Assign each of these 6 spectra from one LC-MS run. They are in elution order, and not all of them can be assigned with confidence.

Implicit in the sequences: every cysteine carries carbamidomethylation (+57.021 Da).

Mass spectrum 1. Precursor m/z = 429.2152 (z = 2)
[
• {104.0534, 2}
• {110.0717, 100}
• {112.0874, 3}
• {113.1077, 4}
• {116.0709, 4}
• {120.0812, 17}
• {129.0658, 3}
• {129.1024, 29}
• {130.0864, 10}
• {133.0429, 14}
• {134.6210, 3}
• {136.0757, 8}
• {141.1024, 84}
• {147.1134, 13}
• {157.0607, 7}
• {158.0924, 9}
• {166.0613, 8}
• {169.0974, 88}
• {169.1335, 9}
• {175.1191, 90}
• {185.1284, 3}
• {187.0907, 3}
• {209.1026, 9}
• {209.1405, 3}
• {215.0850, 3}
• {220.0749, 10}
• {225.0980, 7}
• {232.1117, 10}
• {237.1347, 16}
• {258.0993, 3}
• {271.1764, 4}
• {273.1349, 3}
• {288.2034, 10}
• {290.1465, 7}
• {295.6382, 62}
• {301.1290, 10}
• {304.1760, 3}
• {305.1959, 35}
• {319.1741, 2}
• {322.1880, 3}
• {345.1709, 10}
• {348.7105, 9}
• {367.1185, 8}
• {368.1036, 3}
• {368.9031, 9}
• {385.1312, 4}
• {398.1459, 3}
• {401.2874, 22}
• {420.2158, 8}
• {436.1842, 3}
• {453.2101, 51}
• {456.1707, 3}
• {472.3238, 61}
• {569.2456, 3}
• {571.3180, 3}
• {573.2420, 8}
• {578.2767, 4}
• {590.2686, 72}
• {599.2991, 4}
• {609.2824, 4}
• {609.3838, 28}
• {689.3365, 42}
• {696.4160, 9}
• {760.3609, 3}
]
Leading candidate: [+26.0157]-AAVHYDR - 85%
Precursor error: -3.8 ppm | Measured neutral mass: 856.416 Da
Fragment annotation: immonium H (110.0717), y1 (175.1191), b2 (169.0974), a2 (141.1024), y4 (590.2686), y4++ (295.6382), y3 (453.2101), y5 (689.3365), internal-VH (237.1347), internal-HY (301.1290), y5++ (345.1709), y1-NH3 (158.0924), precursor-H2O++ (420.2158), y4-NH3 (573.2420), immonium Y (136.0757), y2 (290.1465), internal-VH-CO (209.1405), immonium R-NH3 (112.0874), y3-NH3 (436.1842), internal-HY-CO (273.1349)

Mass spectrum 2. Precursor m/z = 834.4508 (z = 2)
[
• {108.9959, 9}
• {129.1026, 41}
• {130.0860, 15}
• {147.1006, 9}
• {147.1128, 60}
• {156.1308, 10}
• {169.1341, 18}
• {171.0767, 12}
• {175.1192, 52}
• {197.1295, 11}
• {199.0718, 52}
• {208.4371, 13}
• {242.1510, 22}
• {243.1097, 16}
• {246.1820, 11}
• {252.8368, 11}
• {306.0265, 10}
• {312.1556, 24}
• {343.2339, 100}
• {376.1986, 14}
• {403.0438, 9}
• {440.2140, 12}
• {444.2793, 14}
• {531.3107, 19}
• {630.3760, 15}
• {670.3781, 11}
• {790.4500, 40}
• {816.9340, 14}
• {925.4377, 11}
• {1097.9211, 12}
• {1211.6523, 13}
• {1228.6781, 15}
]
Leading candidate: [+26.0157]-DGLQNEKNIVSTPVK - 85%
Precursor error: -1.2 ppm | Measured neutral mass: 1666.887 Da
Fragment annotation: y3 (343.2339), y1 (147.1128), b2 (199.0718), y1-H2O (129.1026), b3 (312.1556), internal-LQ (242.1510), y5 (531.3107), internal-PV-CO (169.1341), internal-QN (243.1097), y1-NH3 (130.0860), y11 (1228.6781), y6 (630.3760), y4 (444.2793), y11-NH3 (1211.6523), a2 (171.0767), b4 (440.2140), internal-PV (197.1295), b8 (925.4377), y2 (246.1820)

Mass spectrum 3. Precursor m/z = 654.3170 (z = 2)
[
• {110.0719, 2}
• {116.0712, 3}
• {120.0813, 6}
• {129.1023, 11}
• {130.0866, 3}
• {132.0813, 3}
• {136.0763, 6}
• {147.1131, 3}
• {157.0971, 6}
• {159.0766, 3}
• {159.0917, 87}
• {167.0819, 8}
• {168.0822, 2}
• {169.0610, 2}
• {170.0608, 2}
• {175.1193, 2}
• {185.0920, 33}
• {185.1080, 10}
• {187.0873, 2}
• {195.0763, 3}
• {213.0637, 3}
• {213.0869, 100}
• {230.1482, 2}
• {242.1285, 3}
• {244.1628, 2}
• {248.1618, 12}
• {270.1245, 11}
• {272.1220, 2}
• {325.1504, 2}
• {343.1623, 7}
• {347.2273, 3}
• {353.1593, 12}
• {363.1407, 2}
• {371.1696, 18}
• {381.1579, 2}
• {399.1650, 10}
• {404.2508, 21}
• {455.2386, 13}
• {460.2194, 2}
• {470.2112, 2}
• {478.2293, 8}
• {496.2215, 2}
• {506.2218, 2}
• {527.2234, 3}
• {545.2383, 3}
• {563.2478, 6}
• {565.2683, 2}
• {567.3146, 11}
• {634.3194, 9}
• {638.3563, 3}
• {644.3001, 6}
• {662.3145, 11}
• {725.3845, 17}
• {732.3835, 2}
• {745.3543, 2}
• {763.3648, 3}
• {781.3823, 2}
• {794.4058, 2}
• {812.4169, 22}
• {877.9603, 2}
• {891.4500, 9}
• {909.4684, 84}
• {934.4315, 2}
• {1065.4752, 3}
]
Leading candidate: [+26.0157]-EGWPSSAYGVTK - 85%
Precursor error: +0.1 ppm | Measured neutral mass: 1306.619 Da
Fragment annotation: b2 (213.0869), immonium W (159.0917), y9 (909.4684), a2 (185.0920), y8 (812.4169), y4 (404.2508), a3 (371.1696), y7 (725.3845), y9++ (455.2386), y2 (248.1618), y5 (567.3146), y1-H2O (129.1023), b3 (399.1650), internal-PSSA (343.1623), internal-GV (157.0971), immonium Y (136.0763), internal-PSSAYG (563.2478), y1 (147.1131), y6 (638.3563), y1-NH3 (130.0866), b2-H2O (195.0763), y3 (347.2273), internal-SA (159.0766), b3-H2O (381.1579), y2-H2O (230.1482), internal-PSSAY (506.2218), y8-H2O (794.4058), b4 (496.2215)

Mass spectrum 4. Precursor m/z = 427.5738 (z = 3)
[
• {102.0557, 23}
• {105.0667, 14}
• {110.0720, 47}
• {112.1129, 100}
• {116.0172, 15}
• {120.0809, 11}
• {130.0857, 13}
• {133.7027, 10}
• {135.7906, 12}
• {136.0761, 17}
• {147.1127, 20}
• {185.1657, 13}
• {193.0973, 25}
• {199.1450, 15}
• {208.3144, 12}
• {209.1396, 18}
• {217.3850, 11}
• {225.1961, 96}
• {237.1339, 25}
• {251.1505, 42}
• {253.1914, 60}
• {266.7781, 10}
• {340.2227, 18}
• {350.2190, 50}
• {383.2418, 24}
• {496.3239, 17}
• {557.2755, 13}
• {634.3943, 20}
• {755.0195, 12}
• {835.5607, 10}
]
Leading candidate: [+26.0157]-ILSCGEVIHVK - 85%
Precursor error: +2.9 ppm | Measured neutral mass: 1279.700 Da
Fragment annotation: a1 (112.1129), a2 (225.1961), b2 (253.1914), internal-VIH (350.2190), immonium H (110.0720), internal-IH (251.1505), internal-HV (237.1339), y3 (383.2418), immonium E (102.0557), y1 (147.1127), b3 (340.2227), internal-HV-CO (209.1396), y4 (496.3239), b5 (557.2755), y1-NH3 (130.0857)

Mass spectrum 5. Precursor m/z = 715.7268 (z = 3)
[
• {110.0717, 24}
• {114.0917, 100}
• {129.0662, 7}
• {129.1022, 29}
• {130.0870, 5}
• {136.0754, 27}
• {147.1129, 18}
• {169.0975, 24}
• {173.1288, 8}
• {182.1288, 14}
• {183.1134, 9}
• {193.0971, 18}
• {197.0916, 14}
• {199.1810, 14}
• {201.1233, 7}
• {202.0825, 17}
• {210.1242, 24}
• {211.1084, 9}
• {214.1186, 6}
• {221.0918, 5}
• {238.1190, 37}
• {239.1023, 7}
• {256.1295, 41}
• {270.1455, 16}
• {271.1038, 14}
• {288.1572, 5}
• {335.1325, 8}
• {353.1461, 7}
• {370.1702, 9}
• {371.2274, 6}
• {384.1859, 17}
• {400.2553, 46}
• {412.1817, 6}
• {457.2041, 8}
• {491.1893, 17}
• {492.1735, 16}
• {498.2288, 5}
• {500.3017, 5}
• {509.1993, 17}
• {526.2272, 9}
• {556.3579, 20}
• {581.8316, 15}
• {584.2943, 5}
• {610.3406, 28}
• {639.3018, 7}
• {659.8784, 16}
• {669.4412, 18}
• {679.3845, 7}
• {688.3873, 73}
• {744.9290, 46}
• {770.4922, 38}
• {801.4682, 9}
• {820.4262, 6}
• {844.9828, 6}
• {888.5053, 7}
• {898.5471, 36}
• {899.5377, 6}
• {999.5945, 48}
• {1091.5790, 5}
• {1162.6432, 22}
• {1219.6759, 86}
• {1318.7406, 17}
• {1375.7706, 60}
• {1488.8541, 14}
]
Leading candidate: [+42.0106]-VNNSSLIGVGYTQTLRPGVK - 65%
Measured neutral mass: 2144.159 Da
Fragment annotation: a1 (114.0917), y11 (1219.6759), y13++ (688.3873), y13 (1375.7706), y9 (999.5945), y14++ (744.9290), y4 (400.2553), b2 (256.1295), y7 (770.4922), b2-H2O (238.1190), y8 (898.5471), y1-H2O (129.1022), y11++ (610.3406), immonium Y (136.0754), y5 (556.3579), internal-GY-CO (193.0971), y6 (669.4412), y1 (147.1129), y12 (1318.7406), internal-NS (202.0825), internal-SSL-H2O (270.1455), y12++ (659.8784), y10++ (581.8316), y14 (1488.8541), b5-H2O (526.2272), b3 (370.1702), internal-SL-H2O (183.1134), y15++ (801.4682), internal-SL-CO (173.1288), b4 (457.2041), internal-SL (201.1233), y13-H2O++ (679.3845), b2-NH3 (239.1023), b3-NH3 (353.1461), y17++ (888.5053), y16++ (844.9828), internal-SLIG (371.2274), internal-GVG (214.1186), internal-GY (221.0918), y1-NH3 (130.0870), y9++ (500.3017), internal-SSL (288.1572)

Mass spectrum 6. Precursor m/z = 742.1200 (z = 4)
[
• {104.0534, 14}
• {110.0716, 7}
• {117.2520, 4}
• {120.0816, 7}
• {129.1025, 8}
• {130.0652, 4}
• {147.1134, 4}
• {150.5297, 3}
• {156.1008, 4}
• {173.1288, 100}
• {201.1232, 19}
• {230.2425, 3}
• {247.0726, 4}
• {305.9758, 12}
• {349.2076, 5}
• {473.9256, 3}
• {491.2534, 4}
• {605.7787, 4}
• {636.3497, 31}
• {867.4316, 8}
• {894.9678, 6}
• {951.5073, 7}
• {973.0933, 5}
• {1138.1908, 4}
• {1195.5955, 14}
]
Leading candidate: SLMDSDDDALLKSQHINTLGQFWTTK as its M+1 isotope - 90%
Measured neutral mass: 2964.451 Da (M+1 peak)
Fragment annotation: a2 (173.1288), b2 (201.1232), y10 (1195.5955), immonium M (104.0534), y7 (867.4316), y1-H2O (129.1025), y16++ (951.5073), immonium H (110.0716), immonium F (120.0816), y15++ (894.9678), y3 (349.2076), y1 (147.1134), internal-MD (247.0726)

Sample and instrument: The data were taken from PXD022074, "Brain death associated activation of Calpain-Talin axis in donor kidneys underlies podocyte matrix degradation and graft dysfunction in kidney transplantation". The specimen is from Homo sapiens. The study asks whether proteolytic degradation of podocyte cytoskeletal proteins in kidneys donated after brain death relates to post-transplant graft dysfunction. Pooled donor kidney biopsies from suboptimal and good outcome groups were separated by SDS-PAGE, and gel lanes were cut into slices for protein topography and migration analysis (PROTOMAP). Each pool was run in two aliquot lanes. Sample conditions: run type: fraction series; material: kidney cortex biopsy, pooled; fraction: gel slice 17. Enzymatic digestion was performed using trypsin. MS/MS acquired on Q Exactive HF.